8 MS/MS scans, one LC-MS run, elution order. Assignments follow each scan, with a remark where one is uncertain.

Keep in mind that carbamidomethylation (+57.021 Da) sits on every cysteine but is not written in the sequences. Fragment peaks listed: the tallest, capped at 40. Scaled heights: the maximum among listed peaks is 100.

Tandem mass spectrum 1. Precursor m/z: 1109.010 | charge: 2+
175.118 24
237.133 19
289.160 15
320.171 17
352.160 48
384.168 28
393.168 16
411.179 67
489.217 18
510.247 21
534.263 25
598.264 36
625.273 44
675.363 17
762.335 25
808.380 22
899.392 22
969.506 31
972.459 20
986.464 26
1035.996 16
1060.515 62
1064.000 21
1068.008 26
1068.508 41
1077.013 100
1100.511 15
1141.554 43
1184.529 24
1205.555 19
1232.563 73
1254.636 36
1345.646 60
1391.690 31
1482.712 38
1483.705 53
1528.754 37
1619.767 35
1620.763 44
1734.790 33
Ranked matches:
1. [Carbamyl]-MVHVDHHLGDQQEVM[Oxidation]LNR, moderate, 65%
Explained peaks: 1077.01: parent-CH4SO++; 411.18: b3; 352.16: int HVD; 625.27: b5; 1141.55: y10-CH4SO; 1528.75: y13-CH4SO; 1254.64: y11-CH4SO; 969.51: y8-CH4SO; 1391.69: y12-CH4SO; 762.34: b6; 1184.53: b10; 175.12: y1; 899.39: b7; 510.25: b4; 972.46: y16++; 1205.56: y10; 489.22: int HVDH; 393.17: b3-H2O; 289.16: y2; 1100.51: parent-NH3++

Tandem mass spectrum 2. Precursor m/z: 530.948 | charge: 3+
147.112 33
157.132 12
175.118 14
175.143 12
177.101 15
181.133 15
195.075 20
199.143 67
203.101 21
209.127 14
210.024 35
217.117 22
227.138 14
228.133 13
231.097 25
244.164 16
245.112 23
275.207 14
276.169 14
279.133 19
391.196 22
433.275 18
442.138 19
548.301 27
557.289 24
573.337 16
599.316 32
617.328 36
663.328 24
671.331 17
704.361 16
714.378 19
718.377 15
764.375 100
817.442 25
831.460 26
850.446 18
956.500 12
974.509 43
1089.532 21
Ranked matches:
1. [Acetyl]-AIFKDPITDDGTKK, strong, 90%
Explained peaks: 764.38: y7; 199.14: a2; 974.51: y9; 617.33: b5; 147.11: y1; 599.32: b5-H2O; 548.30: y5; 663.33: y6; 391.20: int FKD; 1089.53: y10; 714.38: b6; 433.28: y4; 275.21: y2; 276.17: int FK; 209.13: b2-H2O; 227.14: b2; 956.50: y9-H2O

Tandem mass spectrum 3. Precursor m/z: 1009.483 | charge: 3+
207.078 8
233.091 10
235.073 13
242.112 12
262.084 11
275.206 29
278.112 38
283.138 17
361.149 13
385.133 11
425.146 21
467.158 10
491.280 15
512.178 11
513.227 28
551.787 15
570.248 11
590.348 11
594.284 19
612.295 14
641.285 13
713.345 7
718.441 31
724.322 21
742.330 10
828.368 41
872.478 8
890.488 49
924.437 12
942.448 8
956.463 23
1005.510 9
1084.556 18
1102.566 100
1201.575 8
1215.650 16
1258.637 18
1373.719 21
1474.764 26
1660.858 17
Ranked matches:
1. YNM[Oxidation]SPGQGTEATISVTGTLPN[Deamidated]GDKVTDKK, very strong, 99%
Explained peaks: 1102.57: y10; 890.49: y8; 278.11: b2; 718.44: y6; 275.21: y2; 513.23: int PN[Deamidated]GDK; 1474.76: y14; 425.15: b3; 1373.72: y13; 1084.56: y10-H2O; 283.14: int PGQ; 1660.86: y16; 1215.65: y11; 491.28: y4; 551.79: y10++; 612.30: int PN[Deamidated]GDKV; 361.15: b3-CH4SO; 235.07: int M[Oxidation]S; 242.11: int SPG; 512.18: b4; 385.13: int PN[Deamidated]GD; 262.08: int NM[Oxidation]; 570.25: int PGQGTE; 590.35: y5; 1005.51: y9; 872.48: y8-H2O; 207.08: int M[Oxidation]S-CO

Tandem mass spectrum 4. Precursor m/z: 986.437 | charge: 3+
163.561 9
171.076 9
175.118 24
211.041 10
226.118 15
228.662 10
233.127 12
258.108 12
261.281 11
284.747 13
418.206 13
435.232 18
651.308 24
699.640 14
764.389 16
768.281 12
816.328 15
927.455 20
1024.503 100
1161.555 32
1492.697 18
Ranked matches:
1. SSTDKEDYFYTQTTEHPYISEPYR, strong, 90%
Explained peaks: 1024.50: y8; 1161.56: y9; 651.31: y5; 175.12: y1; 927.46: y7; 435.23: y3; 1492.70: y12; 764.39: y6; 418.21: y3-NH3; 258.11: b3-H2O

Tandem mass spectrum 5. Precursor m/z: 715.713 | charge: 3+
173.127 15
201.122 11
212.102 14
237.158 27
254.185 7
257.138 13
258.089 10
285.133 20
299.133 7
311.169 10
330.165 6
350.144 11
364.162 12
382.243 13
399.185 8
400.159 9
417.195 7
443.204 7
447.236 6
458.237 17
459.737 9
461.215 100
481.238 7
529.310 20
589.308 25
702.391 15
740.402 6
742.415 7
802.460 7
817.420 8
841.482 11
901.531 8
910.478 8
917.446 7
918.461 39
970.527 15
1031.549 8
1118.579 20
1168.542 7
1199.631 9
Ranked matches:
1. [Delta:H(2)C(2)]-VKQFPNSTVSITDIKPCGK, strong, 90%
Explained peaks: 461.22: y4; 918.46: y8; 237.16: b2-NH3; 589.31: y5; 1118.58: y10; 529.31: b4; 173.13: int TV-CO; 702.39: y6; 212.10: int PN; 382.24: b3; 364.16: y3; 201.12: int TV; 258.09: int PC; 459.74: y8++; 1199.63: y11-H2O; 817.42: y7; 1031.55: y9; 910.48: b8-H2O; 417.20: int SITD; 443.20: y4-H2O; 299.13: int PNS; 254.19: b2; 740.40: b6; 330.17: int ITD

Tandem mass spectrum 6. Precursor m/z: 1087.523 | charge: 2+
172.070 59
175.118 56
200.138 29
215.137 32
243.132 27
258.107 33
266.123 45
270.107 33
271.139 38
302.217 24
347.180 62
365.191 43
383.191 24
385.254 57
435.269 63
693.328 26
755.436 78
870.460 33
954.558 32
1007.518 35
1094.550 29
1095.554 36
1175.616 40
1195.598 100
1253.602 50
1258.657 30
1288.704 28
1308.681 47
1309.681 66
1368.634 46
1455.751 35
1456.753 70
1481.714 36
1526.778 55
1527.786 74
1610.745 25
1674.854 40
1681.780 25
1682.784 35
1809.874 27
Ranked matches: none found

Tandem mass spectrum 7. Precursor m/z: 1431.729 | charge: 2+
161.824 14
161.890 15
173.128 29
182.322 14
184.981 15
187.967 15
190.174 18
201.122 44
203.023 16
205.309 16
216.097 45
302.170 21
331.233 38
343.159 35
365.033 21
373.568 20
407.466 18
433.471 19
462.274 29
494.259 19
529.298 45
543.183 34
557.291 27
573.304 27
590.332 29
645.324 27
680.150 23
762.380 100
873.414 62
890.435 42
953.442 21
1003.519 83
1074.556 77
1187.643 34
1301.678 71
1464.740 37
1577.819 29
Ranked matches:
1. SLTNIDLNNGLELYNLALQGDQMALK selected as M+1, moderate, 75%
2. SLTNIDLNN[Deamidated]GLELYNLALQGDQMALK, very weak, 15%
Either deamidation, or the instrument picked a heavier isotope.
Explained peaks, assuming the first: 762.38: y7; 1003.52: y9; 1074.56: y10; 1301.68: y12; 873.41: y8-NH3; 529.30: b5; 216.10: int TN; 201.12: b2; 890.44: y8; 331.23: y3; 1464.74: y13; 343.16: int NID; 1187.64: y11; 462.27: y4; 1577.82: y14; 173.13: a2; 590.33: y5; 573.30: y5-NH3; 302.17: b3

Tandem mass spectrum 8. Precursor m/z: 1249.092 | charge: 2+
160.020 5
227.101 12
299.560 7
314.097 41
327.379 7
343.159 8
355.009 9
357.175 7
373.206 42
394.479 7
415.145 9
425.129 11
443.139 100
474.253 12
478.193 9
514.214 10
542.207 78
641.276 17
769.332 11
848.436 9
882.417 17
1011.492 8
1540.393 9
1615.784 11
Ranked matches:
1. [Delta:H(2)C(2)]-DGDEVVQLYINDVYSSVTTPEK, weak, 40%
Explained peaks: 443.14: b4; 542.21: b5; 373.21: y3; 314.10: b3; 641.28: b6; 882.42: b8; 227.10: int PE; 474.25: y4; 1615.78: y14; 769.33: b7; 425.13: b4-H2O; 514.21: a5; 415.15: a4; 848.44: y8; 1011.49: y9; 343.16: int IND

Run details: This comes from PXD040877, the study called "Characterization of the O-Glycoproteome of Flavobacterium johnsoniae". The sample analysed here came from Flavobacterium johnsoniae UW101. Sample details: strain: UW101; material: soluble fraction; extract: SDS-PAGE gel bands, trypsin digest. enzyme=trypsin. The spectra were recorded on Orbitrap Fusion Lumos.